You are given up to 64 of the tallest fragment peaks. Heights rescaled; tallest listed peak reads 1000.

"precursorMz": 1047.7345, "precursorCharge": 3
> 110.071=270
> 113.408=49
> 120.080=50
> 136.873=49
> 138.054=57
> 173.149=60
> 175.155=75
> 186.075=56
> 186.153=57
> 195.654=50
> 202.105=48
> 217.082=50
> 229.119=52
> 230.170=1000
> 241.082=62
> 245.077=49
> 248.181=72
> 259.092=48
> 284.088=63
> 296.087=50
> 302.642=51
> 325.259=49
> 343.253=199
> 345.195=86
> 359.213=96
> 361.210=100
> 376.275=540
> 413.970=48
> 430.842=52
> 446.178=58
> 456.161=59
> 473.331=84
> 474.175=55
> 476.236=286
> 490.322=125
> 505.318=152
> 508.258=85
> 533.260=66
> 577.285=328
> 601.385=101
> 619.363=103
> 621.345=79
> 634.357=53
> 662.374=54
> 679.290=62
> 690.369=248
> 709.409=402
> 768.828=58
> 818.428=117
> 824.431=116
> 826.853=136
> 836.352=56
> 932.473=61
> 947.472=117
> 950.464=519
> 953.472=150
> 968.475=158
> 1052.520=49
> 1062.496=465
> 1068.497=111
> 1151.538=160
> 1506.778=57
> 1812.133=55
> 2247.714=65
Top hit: (+229.16)-MDTIQEDPS(+79.97)T(+79.97)DS(+79.97)HM(+15.99)DEDGFEK(+229.16)
Assignment confidence: 0.95
Elemental formula: C114[13C]8H190N27[15N]2O57P3S2; Monoisotopic mass: 3140.1724 Da; Precursor mass error: +3.0 ppm; Explained intensity: 58%; Backbone bonds with an ion: 13 of 20; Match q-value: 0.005; Protein's organism: Homo sapiens; Neutral mass: 3140.182 Da; Stretches of unproven order: P8-M14, G18-F19
What each peak is:
Imm-H	110.071
Imm-F	120.080
internal DT	217.082
cleaved tag	230.170
internal ED	245.077
b1	361.210
y1	376.275
b2	476.236
y2	505.318
b3	577.285
a4	662.374
b4	690.369
y4	709.409
y11-H3PO4++	768.828
b5	818.428
y5	824.431
b6	947.472
y6	953.472
b7	1062.496
y7	1068.497
y8-CH4SO	1151.538

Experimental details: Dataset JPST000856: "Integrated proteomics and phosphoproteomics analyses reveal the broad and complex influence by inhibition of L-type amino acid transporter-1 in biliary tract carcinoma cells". Source organism: Homo sapiens. Four biliary tract cancer cell lines were treated with the LAT1-specific inhibitor JPH203 to examine changes in protein expression and phosphorylation signalling. Treated and control samples of each cell line were labelled with tandem mass tags and analysed as whole proteome and as IMAC-enriched phosphoproteome, each labelled set split into several fractions. Sample details: strain: HuCCT1; material: biliary tract cancer cells; extract: IMAC phosphopeptide enrichment. Proteins were digested with trypsin. The instrument used was Q Exactive.